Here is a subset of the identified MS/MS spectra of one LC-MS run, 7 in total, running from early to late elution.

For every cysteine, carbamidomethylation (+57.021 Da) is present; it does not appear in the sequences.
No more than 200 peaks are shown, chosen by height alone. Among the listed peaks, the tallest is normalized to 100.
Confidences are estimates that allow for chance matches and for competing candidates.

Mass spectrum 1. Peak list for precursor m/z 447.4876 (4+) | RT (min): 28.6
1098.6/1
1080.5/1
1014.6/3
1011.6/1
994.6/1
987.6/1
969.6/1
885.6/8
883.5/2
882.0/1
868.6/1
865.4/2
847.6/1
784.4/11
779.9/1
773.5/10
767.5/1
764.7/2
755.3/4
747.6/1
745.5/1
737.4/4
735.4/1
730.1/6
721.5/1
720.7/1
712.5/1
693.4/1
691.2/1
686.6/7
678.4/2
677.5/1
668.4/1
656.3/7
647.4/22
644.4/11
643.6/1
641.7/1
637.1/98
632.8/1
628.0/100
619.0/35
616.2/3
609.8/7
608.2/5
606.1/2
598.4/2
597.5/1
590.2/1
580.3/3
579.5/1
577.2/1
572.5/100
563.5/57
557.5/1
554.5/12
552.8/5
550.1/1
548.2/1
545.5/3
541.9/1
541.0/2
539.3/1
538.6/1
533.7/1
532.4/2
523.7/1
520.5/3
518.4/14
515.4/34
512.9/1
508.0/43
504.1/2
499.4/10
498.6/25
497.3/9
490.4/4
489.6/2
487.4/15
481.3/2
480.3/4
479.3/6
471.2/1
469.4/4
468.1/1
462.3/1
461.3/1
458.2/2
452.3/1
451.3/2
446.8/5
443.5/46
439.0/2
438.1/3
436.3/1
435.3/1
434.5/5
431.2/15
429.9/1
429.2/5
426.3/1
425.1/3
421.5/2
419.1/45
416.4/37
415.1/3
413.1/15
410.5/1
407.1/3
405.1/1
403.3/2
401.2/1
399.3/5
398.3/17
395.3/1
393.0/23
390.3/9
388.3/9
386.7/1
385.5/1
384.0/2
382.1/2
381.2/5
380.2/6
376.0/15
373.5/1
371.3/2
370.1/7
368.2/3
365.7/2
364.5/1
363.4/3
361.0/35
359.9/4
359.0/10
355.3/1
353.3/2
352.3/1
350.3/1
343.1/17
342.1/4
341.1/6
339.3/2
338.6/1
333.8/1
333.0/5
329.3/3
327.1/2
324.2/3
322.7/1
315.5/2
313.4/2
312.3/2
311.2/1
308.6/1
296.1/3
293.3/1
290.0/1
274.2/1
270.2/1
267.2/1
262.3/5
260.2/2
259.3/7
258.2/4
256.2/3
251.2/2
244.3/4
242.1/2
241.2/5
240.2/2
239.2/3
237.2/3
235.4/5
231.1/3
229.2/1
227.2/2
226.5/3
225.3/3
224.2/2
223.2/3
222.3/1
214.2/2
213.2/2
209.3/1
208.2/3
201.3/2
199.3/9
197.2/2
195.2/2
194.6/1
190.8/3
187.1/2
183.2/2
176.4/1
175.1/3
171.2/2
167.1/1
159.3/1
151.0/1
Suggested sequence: AVSGTAEAAAASPSEARLK, 0.98
Peaks accounted for: 515.4 y10²⁺; 258.2 b3; 388.3 a5; 398.3 b5-H2O or y3-H2O; 416.4 y3 or b5; 487.4 y4 or b6; 443.5 p-H2O⁴⁺

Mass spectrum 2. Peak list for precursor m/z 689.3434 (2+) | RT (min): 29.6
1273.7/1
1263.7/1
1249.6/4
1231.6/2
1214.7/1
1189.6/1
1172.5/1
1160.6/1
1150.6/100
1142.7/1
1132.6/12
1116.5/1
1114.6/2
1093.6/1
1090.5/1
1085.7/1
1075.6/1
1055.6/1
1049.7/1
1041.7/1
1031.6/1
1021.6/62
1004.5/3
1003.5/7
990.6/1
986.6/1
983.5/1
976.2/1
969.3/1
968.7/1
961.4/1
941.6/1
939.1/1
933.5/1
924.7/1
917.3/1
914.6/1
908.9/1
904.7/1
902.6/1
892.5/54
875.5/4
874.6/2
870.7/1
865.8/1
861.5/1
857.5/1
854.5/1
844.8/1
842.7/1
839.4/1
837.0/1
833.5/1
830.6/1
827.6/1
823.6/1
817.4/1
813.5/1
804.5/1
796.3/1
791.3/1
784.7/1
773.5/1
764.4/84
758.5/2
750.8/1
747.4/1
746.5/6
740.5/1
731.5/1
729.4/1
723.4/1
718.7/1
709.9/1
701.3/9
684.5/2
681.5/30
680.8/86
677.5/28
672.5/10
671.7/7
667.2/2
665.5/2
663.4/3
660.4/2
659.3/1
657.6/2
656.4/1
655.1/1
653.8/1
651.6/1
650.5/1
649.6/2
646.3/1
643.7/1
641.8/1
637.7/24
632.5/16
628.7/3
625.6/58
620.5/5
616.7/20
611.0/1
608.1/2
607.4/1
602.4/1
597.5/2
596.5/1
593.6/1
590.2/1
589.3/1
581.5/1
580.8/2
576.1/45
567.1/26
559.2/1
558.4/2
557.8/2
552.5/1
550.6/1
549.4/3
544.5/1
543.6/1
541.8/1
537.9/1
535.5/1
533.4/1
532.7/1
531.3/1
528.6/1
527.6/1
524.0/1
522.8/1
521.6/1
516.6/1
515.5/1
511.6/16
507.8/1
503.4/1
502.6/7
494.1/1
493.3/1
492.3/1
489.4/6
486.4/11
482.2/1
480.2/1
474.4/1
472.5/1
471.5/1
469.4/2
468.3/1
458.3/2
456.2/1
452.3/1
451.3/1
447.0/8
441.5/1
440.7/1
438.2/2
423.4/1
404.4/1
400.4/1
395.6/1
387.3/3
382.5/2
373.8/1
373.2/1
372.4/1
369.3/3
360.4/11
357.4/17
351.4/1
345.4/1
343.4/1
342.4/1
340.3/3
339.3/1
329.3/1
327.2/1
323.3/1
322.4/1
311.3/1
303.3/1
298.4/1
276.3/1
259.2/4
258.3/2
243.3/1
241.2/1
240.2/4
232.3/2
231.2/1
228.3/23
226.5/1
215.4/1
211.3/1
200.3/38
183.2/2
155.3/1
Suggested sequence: NIEEKSGMEGRK, 0.99
Peaks accounted for: 360.4 y3; 489.4 y4; 620.5 y5; 677.5 y6; 764.4 y7; 892.5 y8; 447.0 y8²⁺; 1021.6 y9; 511.6 y9²⁺; 1150.6 y10; 576.1 y10²⁺; 632.5 y11²⁺; 228.3 b2; 357.4 b3; 486.4 b4; 701.3 b6; 758.5 b7; 616.7 b11²⁺; 746.5 y7-H2O; 875.5 y8-NH3; 1003.5 y9-H2O; 1132.6 y10-H2O; 567.1 y10-H2O²⁺; 340.3 b3-NH3; 469.4 b4-NH3; 200.3 a2; 680.8 p-H2O²⁺; 747.4 y7-H2O 13C

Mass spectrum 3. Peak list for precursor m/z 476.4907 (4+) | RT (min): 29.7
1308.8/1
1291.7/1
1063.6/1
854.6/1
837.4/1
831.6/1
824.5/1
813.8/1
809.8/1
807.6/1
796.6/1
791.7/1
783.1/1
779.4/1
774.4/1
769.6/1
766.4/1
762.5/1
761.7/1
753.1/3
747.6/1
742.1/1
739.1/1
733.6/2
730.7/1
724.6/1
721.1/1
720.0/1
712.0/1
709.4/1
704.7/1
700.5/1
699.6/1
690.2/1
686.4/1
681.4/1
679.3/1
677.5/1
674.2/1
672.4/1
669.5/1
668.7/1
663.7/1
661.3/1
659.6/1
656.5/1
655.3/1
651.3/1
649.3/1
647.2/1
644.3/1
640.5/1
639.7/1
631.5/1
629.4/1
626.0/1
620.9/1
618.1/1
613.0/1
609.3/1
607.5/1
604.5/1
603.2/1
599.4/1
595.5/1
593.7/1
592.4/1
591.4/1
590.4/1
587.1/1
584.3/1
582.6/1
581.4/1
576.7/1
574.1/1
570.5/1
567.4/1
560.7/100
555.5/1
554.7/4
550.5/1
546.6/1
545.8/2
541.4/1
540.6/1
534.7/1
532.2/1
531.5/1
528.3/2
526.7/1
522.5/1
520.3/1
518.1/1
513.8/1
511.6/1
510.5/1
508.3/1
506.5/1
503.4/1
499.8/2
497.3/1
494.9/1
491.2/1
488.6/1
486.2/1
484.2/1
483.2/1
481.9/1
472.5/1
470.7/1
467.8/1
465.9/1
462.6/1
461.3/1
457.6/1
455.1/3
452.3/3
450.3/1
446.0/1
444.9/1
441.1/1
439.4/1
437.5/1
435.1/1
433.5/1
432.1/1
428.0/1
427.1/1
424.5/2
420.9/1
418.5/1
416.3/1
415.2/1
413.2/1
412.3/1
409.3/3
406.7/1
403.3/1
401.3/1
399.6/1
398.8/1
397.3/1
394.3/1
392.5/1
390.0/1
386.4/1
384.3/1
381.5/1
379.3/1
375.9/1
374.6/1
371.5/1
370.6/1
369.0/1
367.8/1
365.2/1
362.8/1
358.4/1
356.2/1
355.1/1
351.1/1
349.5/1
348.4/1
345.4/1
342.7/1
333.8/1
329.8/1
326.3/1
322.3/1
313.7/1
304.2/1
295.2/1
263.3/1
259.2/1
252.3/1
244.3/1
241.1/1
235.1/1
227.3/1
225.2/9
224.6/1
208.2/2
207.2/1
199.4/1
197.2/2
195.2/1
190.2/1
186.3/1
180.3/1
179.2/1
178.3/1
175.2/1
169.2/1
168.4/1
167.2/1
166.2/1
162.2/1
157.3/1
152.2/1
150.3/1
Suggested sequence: SHPVEEPERRSPTPER, 0.90
Peaks accounted for: 409.3 y10³⁺; 452.3 y11³⁺; 560.7 y14³⁺; 225.2 b2; 208.2 b2-NH3; 197.2 a2

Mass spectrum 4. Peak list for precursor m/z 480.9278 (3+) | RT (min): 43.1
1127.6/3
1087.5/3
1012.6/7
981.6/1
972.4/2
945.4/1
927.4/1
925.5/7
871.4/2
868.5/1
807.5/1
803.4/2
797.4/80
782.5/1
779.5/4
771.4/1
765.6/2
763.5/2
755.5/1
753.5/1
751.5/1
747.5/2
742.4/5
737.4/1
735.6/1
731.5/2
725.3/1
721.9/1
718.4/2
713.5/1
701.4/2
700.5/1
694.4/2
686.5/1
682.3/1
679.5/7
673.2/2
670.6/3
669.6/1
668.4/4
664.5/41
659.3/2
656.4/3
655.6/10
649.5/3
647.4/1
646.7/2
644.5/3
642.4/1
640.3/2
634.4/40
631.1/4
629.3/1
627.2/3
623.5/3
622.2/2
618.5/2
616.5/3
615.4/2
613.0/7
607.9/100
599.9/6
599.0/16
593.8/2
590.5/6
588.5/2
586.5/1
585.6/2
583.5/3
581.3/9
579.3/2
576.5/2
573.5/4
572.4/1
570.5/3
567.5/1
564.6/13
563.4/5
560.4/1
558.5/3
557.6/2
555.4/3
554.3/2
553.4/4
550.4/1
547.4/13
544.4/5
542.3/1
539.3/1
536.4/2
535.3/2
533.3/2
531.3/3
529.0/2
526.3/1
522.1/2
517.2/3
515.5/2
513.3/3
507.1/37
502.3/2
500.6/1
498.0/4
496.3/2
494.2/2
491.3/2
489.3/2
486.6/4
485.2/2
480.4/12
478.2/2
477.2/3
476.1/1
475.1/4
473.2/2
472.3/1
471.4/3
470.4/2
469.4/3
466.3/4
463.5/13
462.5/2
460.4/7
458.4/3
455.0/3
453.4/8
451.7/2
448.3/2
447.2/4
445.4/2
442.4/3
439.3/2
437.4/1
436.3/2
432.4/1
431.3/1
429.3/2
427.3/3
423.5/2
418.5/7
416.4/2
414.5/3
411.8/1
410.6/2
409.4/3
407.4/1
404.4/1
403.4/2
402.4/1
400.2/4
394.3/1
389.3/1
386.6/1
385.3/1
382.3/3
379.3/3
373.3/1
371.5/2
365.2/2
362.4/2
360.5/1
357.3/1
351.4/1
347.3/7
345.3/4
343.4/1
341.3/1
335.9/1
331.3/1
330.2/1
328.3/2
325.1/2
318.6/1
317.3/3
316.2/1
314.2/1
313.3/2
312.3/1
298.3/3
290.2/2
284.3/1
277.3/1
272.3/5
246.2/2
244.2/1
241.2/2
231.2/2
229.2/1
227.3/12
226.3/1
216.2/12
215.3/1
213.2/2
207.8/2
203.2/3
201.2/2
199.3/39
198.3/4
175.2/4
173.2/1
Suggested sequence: LLSDSKYSSLTAR, 0.99
Peaks accounted for: 175.2 y1; 246.2 y2; 347.3 y3; 460.4 y4; 547.4 y5; 634.4 y6; 797.4 y7; 925.5 y8; 463.5 y8²⁺; 1012.6 y9; 507.1 y9²⁺; 1127.6 y10; 564.6 y10²⁺; 607.9 y11²⁺; 664.5 y12²⁺; 227.3 b2; 644.5 b6; 442.4 y4-H2O; 655.6 y12-H2O²⁺; 199.3 a2

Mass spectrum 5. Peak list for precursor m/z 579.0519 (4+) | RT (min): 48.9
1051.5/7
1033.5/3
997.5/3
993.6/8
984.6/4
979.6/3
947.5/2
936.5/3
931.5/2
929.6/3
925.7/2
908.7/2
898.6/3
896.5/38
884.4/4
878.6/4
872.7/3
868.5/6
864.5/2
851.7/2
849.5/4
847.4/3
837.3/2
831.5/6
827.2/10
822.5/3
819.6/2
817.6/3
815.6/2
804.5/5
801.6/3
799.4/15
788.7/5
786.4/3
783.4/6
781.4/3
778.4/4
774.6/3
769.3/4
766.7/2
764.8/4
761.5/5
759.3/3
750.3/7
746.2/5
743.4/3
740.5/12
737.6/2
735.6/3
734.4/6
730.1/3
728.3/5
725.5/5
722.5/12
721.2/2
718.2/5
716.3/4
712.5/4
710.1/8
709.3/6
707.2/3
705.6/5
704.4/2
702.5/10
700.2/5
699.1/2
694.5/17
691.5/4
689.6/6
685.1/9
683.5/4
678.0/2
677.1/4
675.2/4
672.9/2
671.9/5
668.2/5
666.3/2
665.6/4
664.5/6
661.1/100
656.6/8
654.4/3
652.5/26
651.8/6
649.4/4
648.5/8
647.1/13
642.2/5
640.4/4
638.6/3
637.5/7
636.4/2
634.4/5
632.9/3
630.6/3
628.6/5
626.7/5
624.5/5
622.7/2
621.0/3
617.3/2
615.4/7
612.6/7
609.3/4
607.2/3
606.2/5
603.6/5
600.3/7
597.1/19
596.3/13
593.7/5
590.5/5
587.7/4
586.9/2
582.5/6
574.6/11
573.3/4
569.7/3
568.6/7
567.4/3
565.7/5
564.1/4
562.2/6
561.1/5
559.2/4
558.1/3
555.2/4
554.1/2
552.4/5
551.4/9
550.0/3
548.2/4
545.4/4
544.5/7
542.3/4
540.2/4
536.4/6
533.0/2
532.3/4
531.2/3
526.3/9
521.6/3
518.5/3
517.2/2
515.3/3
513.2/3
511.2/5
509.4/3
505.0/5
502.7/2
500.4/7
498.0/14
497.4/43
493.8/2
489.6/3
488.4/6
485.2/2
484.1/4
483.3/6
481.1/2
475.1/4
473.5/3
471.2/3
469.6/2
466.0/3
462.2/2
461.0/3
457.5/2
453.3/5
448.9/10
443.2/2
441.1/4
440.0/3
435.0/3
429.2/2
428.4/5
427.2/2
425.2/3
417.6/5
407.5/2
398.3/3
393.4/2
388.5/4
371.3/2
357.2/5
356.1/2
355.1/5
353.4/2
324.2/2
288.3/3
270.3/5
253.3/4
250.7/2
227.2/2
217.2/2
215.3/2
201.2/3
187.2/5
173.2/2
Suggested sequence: LRPGSGGDKPPEEPPFTYQLK, 0.99
Peaks accounted for: 551.4 y4; 652.5 y5; 799.4 y6; 896.5 y7; 448.9 y7²⁺; 993.6 y8; 497.4 y8²⁺; 270.3 b2; 740.5 b8; 868.5 b9; 596.3 b12²⁺; 661.1 b13²⁺; 722.5 b8-H2O; 574.6 p-H2O⁴⁺

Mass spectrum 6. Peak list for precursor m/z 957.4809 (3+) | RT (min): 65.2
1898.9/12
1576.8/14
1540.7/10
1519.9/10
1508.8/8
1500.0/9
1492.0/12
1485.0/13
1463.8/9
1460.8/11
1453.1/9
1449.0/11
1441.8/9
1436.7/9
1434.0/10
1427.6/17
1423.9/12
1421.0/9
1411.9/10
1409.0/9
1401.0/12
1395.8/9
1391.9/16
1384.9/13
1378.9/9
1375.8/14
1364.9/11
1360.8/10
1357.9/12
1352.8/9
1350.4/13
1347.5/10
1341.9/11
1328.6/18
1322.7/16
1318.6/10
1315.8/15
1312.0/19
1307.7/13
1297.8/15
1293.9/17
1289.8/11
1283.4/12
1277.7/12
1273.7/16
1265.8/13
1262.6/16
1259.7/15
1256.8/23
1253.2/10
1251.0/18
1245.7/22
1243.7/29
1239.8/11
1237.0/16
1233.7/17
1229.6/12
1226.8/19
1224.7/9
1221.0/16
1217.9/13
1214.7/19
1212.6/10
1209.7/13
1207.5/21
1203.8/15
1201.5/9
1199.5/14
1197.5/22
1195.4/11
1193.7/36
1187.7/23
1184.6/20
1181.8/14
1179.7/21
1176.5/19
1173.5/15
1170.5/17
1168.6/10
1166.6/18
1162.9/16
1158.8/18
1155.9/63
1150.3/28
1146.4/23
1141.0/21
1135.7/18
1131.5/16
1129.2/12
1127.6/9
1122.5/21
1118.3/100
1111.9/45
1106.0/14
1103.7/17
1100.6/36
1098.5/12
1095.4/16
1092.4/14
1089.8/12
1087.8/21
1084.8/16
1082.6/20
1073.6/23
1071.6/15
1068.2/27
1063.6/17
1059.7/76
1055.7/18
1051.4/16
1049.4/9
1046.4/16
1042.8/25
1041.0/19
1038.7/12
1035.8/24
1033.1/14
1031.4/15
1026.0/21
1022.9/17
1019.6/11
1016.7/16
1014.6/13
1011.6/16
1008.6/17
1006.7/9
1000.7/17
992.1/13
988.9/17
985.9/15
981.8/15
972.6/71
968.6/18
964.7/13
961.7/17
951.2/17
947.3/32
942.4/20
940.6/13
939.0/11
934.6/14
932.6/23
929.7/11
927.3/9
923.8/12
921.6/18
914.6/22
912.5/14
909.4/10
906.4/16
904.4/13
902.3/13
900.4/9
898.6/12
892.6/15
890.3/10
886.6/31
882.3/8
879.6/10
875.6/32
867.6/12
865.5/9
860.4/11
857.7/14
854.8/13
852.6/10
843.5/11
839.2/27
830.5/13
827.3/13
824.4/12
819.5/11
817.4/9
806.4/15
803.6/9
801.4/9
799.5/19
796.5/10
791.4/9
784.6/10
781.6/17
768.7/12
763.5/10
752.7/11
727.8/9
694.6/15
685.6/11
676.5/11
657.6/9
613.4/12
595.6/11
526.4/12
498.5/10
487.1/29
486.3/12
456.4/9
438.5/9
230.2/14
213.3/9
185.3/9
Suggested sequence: SMTSPLSDLPAPPPYASVSPPPETLYR, 0.90
Peaks accounted for: 875.6 y7; 972.6 y8; 1059.7 y9; 1245.7 y11; 921.6 y17²⁺; 1127.6 y21²⁺; 819.5 b8; 932.6 b9; 1100.6 b11; 801.4 b8-H2O; 914.6 b9-H2O; 1011.6 b10-H2O; 1082.6 b11-H2O; 1179.7 b12-H2O

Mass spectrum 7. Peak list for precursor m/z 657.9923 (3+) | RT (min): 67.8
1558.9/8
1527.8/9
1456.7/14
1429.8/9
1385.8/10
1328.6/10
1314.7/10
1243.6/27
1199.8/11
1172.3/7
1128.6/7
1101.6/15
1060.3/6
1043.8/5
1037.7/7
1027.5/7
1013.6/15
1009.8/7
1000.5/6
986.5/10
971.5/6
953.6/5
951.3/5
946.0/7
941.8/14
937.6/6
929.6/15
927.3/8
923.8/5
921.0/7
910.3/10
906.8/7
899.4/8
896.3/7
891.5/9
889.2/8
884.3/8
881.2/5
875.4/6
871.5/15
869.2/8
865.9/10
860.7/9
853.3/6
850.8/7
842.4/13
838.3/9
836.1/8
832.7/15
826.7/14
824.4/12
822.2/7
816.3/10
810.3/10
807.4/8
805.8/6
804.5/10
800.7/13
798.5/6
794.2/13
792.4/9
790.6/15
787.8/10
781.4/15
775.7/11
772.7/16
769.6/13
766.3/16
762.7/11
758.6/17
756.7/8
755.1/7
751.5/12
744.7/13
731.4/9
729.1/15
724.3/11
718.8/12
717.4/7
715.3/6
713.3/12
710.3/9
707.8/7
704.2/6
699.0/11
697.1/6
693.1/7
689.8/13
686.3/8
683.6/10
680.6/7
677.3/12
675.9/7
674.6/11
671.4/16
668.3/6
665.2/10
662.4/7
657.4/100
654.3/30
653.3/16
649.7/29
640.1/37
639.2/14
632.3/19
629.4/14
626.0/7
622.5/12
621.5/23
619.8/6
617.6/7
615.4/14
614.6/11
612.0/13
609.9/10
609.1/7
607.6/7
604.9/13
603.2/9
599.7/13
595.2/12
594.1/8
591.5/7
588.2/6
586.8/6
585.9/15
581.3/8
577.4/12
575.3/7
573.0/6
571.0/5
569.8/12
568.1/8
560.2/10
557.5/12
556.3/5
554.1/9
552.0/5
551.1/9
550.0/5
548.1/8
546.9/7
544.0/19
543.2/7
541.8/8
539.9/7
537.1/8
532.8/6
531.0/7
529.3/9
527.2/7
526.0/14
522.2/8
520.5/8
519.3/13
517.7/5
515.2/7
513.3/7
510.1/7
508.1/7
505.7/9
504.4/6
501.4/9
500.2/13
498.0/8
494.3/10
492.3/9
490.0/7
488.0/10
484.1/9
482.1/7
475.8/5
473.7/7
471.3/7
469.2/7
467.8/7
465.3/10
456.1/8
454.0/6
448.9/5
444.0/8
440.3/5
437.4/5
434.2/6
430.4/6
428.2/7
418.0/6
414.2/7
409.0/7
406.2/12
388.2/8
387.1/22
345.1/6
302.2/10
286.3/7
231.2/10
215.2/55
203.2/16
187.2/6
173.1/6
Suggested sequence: MVAAADSLYHLAWEQAPV, 0.90
Peaks accounted for: 215.2 y2; 286.3 y3; 414.2 y4; 543.2 y5; 836.1 y15²⁺; 871.5 y16²⁺; 921.0 y17²⁺; 231.2 b2; 302.2 b3; 1243.6 b12; 1429.8 b13; 715.3 b13²⁺

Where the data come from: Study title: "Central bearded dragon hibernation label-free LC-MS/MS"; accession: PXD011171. The sample material stems from Pogona vitticeps. The protease here was trypsin. The spectra were recorded on Orbitrap Fusion Lumos. Fragment m/z values are accurate only to about 0.5.